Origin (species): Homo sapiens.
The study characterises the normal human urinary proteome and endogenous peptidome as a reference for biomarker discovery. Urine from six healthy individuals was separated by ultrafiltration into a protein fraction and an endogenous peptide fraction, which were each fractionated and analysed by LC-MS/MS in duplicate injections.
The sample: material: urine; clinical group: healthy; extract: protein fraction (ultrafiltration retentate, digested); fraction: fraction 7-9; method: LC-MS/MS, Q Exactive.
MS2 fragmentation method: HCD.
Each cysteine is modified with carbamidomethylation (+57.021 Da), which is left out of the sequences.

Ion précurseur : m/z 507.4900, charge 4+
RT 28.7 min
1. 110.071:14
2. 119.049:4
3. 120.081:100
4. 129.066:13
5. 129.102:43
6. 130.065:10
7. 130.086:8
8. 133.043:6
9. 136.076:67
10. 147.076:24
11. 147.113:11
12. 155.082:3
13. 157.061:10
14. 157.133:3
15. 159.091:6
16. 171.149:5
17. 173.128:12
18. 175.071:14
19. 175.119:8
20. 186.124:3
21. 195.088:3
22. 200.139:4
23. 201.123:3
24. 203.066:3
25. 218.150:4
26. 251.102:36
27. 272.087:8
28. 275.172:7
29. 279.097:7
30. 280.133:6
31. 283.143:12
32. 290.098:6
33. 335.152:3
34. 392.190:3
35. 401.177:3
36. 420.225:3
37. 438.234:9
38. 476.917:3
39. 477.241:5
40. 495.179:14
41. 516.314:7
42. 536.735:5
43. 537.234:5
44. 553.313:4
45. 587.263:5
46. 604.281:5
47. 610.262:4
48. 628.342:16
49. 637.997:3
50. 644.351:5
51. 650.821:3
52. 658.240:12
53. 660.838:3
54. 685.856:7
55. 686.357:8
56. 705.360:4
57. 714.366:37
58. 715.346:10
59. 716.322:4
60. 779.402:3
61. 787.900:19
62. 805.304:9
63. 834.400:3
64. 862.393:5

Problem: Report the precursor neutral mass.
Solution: 2025.931 Da, where the mass equals 4 times (m/z − 1.00728).

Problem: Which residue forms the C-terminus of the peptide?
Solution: The residue is lysine (K).

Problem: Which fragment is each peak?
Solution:
  147.113 y1
  218.150 y2
  275.172 y3
  438.234 y4
  628.342 y11++
  685.856 y12++
  714.366 y13++
  787.900 y14++
  175.071 b2
  290.098 b3
  129.102 y1-H2O
  130.086 y1-NH3
  200.139 y2-H2O
  201.123 y2-NH3
  420.225 y4-H2O
  705.360 y13-H2O++
  157.061 b2-H2O
  272.087 b3-H2O
  147.076 a2
  129.066 internal GA
  203.066 internal SD
  251.102 internal DY-CO
  279.097 internal DY
  120.081 imm. F
  136.076 imm. Y
  686.357 y12++ isotope

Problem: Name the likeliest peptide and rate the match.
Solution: SSDYFGN(deam)GRVTEFKYGAK, probability 90%

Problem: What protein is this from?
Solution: Pancreatic alpha-amylase (AMY2A, P04746), residues 259 to 276; number of other genes with the same peptide: 4.